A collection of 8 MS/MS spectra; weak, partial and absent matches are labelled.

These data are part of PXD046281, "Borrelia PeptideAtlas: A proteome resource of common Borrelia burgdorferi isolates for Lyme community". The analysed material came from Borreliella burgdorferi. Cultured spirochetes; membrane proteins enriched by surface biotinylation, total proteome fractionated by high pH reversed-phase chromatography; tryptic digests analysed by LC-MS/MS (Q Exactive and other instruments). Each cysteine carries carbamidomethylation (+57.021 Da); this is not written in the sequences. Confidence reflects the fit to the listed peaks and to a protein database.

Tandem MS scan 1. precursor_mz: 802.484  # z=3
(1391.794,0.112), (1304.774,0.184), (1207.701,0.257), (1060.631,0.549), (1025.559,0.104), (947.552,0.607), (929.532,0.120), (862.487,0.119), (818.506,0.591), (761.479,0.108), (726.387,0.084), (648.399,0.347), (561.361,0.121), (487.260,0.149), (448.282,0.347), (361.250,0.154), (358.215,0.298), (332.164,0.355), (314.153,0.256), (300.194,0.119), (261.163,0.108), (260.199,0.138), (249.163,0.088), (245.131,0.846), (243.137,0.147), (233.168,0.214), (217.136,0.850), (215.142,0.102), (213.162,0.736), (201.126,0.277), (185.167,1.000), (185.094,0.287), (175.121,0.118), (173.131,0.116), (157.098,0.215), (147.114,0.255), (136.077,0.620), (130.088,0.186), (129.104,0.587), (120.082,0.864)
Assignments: F immonium (120.08), y1-H2O (129.10), y1-NH3 (130.09), y1 (147.11), y2 (260.20), internal-VLS (300.19), internal-SPF-H2O (314.15), internal-SPF (332.16), internal-PFL (358.22), y3 (361.25), y4 (448.28), internal-PFLE (487.26), y5 (561.36), y6 (648.40), y7 (761.48), y8 (818.51), y9-H2O (929.53), y9 (947.55), y10 (1060.63), y11 (1207.70), y12 (1304.77), y13 (1391.79)
Suggested sequence: [Acetyl]-IFKIEKVLSPFLEGLSLSTLK isolated at M+1 0.99

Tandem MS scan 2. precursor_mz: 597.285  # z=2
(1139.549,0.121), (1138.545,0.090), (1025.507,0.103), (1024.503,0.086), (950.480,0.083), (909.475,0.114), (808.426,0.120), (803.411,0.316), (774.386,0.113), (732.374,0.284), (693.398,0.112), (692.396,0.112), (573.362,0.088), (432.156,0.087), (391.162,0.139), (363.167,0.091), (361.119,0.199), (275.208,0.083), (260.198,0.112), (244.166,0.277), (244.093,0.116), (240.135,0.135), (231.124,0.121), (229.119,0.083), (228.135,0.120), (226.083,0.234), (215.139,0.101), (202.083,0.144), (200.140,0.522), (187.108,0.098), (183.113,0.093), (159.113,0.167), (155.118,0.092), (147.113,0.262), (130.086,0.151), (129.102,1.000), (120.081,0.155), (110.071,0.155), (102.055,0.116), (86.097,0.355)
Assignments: a1 (102.06), F immonium (120.08), y1-H2O (129.10), y1-NH3 (130.09), y1 (147.11), b2-H2O (226.08), b2 (244.09), y2 (244.17), internal-ACE (361.12), a3 (363.17), b3 (391.16), internal-ACEA (432.16), y6 (732.37), y7 (803.41), y8 (950.48)
Suggested sequence: [Acetyl]-SNFACEAKPK 0.99

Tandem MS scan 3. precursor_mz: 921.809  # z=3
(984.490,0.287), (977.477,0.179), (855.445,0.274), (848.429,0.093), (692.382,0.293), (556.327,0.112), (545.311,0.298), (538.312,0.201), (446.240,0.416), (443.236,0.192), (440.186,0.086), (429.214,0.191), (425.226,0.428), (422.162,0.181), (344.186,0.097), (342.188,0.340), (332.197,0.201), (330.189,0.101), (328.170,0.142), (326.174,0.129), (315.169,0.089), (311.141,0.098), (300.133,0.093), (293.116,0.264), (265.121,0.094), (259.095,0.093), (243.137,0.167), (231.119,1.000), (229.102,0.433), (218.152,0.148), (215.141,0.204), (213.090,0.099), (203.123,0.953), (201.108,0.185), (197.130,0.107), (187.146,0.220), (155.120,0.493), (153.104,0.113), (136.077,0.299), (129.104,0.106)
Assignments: -
Suggested sequence: no peptide assigned

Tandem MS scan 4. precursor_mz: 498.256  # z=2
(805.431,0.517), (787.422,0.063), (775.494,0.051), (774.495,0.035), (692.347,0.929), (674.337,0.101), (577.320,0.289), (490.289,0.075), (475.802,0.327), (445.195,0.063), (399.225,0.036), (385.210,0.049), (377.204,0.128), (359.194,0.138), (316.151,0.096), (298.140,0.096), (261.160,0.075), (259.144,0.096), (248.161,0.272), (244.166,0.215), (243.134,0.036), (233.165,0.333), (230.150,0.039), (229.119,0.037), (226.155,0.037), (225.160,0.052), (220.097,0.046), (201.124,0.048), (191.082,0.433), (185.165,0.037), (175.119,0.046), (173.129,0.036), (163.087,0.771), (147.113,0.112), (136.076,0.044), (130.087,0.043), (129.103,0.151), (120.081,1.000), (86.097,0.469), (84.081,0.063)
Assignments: K-NH3 immonium (84.08), L/I immonium (86.10), F immonium (120.08), y1-H2O (129.10), y1-NH3 (130.09), y1 (147.11), internal-SI-CO (173.13), internal-SI (201.12), internal-LD (229.12), y2-H2O (230.15), internal-IE (243.13), y2 (248.16), internal-LDS-H2O (298.14), internal-LDS (316.15), y3-H2O (359.19), y3 (377.20), internal-DSIE (445.20), y4 (490.29), y5 (577.32), y6-H2O (674.34), y6 (692.35), y7-H2O (787.42), y7 (805.43)
Suggested sequence: [Acetyl]-FLDSIETK isolated at M+1 0.90

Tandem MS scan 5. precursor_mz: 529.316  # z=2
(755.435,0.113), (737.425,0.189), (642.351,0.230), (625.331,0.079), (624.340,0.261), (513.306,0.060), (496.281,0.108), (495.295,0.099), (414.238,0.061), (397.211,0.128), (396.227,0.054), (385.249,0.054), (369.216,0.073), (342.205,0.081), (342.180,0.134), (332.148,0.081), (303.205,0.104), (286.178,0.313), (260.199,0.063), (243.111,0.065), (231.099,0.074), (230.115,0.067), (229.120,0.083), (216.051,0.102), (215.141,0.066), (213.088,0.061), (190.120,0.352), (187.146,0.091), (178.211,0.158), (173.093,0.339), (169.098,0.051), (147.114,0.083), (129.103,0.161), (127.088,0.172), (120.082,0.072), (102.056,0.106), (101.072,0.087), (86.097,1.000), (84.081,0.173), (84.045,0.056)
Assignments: Q-NH3 immonium (84.05), K-NH3 immonium (84.08), L/I immonium (86.10), Q immonium (101.07), y1-H2O (129.10), y1 (147.11), b2 (173.09), internal-N[Deamidated]L (229.12), b3 (286.18), b6-H2O (624.34), b6 (642.35), b7-H2O (737.43), b7 (755.44)
Suggested sequence: TALLQN[Deamidated]LRK 0.50 or TALLQ[Deamidated]NLRK 0.35

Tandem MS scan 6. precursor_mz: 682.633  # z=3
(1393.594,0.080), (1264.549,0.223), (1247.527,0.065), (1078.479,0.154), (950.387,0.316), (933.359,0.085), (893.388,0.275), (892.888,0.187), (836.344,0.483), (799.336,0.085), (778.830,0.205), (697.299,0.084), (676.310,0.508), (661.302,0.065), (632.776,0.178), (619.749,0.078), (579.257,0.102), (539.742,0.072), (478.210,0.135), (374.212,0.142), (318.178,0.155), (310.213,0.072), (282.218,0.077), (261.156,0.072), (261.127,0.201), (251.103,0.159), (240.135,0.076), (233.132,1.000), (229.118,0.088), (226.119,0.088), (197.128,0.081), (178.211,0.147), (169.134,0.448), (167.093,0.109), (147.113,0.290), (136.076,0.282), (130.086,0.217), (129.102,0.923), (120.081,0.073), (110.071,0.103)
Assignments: y1-H2O (129.10), y1-NH3 (130.09), Y immonium (136.08), y1 (147.11), b2-CH4SO (197.13), internal-ID (229.12), a2 (233.13), b2 (261.13), y2 (261.16), b3-CH4SO (310.21), y3 (318.18), b3 (374.21), y4 (478.21), y9++ (539.74), y5 (579.26), y11++ (632.78), y6 (676.31), y12++ (697.30), y13++ (778.83), y7 (836.34), y8-NH3 (933.36), y8 (950.39), y9 (1078.48), y11-NH3 (1247.53), y11 (1264.55), y12 (1393.59)
Suggested sequence: M[Oxidation]IIDYEGEKNCPTCGNK isolated at M+1 0.99

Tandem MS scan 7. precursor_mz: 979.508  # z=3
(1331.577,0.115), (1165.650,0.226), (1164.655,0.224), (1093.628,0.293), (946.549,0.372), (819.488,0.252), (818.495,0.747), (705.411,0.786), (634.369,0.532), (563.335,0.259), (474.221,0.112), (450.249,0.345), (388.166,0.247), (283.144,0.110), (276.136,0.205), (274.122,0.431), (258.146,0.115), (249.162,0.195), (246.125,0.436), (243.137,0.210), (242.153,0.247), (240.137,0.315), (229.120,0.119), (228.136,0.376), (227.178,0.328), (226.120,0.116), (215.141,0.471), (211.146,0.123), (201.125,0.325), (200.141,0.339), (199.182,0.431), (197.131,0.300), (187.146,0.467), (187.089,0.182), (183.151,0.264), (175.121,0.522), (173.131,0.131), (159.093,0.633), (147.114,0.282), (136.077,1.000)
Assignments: -
Suggested sequence: no peptide assigned

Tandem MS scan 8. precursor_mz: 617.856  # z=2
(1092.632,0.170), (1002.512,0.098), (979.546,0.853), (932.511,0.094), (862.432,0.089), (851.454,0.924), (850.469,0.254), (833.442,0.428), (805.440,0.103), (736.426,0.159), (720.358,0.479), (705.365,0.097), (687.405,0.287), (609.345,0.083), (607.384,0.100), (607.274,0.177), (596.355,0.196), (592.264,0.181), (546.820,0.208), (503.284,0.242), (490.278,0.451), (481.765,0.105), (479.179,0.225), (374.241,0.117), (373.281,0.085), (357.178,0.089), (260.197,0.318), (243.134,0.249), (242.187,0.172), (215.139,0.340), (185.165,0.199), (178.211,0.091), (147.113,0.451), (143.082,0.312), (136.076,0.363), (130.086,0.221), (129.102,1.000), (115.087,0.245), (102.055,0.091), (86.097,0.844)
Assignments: L/I immonium (86.10), E immonium (102.06), y1-H2O (129.10), y1-NH3 (130.09), Y immonium (136.08), y1 (147.11), y2-H2O (242.19), y2 (260.20), y3 (373.28), internal-DEYA (479.18), y8-NH3++ (481.77), y8++ (490.28), y9++ (546.82), y5 (607.38), y6 (736.43), y7-H2O (833.44), y7 (851.45), y8 (979.55), y9 (1092.63)
Suggested sequence: [Acetyl]-VLKDEYALIK isolated at M+1 0.90